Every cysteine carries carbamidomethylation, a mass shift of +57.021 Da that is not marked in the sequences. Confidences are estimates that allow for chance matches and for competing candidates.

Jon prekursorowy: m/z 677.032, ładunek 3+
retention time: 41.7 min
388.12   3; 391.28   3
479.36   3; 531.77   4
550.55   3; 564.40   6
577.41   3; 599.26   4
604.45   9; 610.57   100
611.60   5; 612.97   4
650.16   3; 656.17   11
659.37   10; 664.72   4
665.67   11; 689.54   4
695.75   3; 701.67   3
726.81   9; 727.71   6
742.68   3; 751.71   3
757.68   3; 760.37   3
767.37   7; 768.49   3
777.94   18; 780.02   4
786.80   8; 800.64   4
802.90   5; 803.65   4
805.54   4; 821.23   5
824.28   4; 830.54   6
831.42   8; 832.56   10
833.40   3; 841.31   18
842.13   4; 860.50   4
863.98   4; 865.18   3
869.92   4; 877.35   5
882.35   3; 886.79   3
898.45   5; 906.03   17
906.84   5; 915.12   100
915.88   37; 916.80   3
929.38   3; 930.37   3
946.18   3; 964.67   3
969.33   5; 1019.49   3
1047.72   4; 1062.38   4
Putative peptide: TVM(ox)QTGDTLHVLTDLGLAK, probability 90%
Elemental formula: C87H149N23O30S
Calculated monoisotopic mass: 2028.0561 Da
Backbone bonds with an ion: 3 of 18
Source protein: H+/Cl-antiporter ClcA (C8U37_10621, A0A2T5IM41)
Protein positions: 481-499
Organism: Trichococcus patagoniensis
Fragment ions:
b5	577.41
y17-H2O^3	604.45
y17^3	610.57
y14^2	726.81
y8	830.54
y17-H2O^2	906.03
y17^2	915.12

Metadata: Sample species: Trichococcus patagoniensis. Sample conditions: strain: DSM 18806T; material: cells; treatment: growth at 0 °C; extract: French press lysate, in-gel tryptic digest; fraction: gel slice c. Protein digestion was performed with trypsin. The measurements used LTQ Orbitrap as the mass spectrometer and CID for fragmentation. MS2 resolution: low (0.5 m/z tolerance).